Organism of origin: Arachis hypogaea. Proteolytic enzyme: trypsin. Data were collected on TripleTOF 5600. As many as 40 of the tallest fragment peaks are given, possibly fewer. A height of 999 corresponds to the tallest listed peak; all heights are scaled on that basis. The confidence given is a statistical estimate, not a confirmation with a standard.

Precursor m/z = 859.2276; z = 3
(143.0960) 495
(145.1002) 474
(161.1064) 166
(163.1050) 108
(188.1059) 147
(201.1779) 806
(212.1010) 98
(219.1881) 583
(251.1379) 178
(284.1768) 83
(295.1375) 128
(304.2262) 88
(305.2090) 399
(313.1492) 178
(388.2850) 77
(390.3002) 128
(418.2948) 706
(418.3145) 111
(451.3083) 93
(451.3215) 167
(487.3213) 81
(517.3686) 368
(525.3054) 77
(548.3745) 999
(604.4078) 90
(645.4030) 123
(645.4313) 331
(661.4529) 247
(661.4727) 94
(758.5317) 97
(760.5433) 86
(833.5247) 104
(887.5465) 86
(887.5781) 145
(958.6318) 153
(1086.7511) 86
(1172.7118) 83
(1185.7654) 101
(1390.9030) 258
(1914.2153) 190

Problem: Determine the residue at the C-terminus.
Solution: Lysine, i.e. K.

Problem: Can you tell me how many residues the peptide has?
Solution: 15 residues.

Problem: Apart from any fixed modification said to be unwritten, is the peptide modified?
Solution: Yes, it bears an iTRAQ 8-plex tag on the N-terminus, an iTRAQ 8-plex tag on K7 and an iTRAQ 8-plex tag on K15.

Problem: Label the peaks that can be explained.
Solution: 390.3002 -> a1; 418.2948 -> b1; 451.3215 -> y1; 517.3686 -> b2; 525.3054 -> int(PNTLV); 548.3745 -> y2; 645.4313 -> b3; 661.4529 -> y3; 760.5433 -> y4; 887.5465 -> b5; 1185.7654 -> y8; 1390.9030 -> b7; 1914.2153 -> y12-NH3

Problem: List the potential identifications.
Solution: [+304.2054]-IVQIEAK[+304.2054]PNTLVLPK[+304.2054] - 99%

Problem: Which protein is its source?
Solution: Allergen Ara h 1, clone P41B (P43238), residues 214 to 228 (shared; other genes: 3).

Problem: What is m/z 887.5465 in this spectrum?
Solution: m/z 887.5465 is b5: the first 5 residues (IVQIE), charge 1+.